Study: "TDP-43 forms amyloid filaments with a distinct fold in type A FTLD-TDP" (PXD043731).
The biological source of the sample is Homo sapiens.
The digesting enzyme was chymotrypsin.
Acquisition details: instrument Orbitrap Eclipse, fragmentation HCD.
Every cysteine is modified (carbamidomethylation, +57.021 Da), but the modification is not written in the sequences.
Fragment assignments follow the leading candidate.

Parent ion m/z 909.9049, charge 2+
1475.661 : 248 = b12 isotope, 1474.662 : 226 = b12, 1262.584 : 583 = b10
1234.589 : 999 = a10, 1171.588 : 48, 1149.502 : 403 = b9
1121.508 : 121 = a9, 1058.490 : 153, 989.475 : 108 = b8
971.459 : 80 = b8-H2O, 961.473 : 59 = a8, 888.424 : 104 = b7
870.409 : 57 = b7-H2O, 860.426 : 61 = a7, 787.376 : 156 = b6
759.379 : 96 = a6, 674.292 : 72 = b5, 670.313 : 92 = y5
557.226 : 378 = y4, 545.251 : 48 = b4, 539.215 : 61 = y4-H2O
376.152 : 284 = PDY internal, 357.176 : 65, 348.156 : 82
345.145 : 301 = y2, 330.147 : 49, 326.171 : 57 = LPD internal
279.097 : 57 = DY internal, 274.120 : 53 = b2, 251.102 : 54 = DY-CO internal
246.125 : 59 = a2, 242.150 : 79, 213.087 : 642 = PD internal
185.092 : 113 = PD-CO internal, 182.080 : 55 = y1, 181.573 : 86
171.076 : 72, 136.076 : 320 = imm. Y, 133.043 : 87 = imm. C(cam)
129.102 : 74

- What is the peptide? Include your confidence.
  SWDREITTCLPDYY
Match probability: 0.99